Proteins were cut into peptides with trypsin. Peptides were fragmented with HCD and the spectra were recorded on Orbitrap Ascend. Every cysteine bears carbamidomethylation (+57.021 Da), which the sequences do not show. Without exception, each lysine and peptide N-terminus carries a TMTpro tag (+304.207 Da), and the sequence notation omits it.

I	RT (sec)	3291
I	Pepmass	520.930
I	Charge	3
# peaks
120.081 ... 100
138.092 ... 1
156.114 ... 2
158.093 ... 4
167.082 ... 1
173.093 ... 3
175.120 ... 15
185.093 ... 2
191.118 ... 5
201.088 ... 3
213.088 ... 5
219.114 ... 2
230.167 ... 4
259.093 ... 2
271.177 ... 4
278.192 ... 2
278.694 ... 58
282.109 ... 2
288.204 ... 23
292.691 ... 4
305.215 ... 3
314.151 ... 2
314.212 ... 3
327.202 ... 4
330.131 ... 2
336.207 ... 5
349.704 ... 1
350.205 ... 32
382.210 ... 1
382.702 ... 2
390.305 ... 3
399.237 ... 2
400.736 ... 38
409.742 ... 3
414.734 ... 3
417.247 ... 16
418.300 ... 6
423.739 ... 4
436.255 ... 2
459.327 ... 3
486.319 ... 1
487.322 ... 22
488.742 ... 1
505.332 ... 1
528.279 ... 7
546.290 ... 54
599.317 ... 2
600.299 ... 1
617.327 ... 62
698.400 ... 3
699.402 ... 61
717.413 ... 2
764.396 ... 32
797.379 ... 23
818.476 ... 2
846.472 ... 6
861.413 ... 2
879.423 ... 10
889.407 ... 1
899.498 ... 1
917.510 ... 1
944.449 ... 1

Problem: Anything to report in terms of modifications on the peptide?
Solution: Yes (phosphorylation on S2).

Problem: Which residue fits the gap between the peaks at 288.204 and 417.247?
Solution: For a gap of 129.043, the match is glutamate (E), with residue mass 129.043.

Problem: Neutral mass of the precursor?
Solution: 1559.768 Da = 3 × (m/z − 1.00728).

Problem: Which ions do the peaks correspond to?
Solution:
- immonium F, 120.081
- y1-NH3+, 158.093
- int. AE-CO, 173.093
- y1+, 175.120
- int. PD-CO, 185.093
- int. FA-CO, 191.118
- int. AE, 201.088
- int. PD, 213.088
- int. FA, 219.114
- int. EE, 259.093
- y2-NH3+, 271.177
- y2+, 288.204
- whole tag, 305.215
- int. AEE, 330.131
- y6++, 382.702
- a1+, 390.305
- y3-H2O+, 399.237
- y3+, 417.247
- b1+, 418.300
- b2-H3PO4+, 487.322
- y8++, 488.742
- y4-H2O+, 528.279
- y4+, 546.290
- y5-H2O+, 599.317
- y5-NH3+, 600.299
- y5+, 617.327
- b4-H3PO4+, 699.402
- y6+, 764.396
- b4+, 797.379
- b5-H3PO4+, 846.472
- y7-H2O+, 861.413
- y7+, 879.423
- b6-H3PO4+, 917.510
- b5+, 944.449

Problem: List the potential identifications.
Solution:
1) LS[Phospho]PDFAEELR 90%

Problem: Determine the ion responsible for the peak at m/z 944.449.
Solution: mz=944.449; ion=b5+; description=the first 5 residues (LSPDF), charge 1+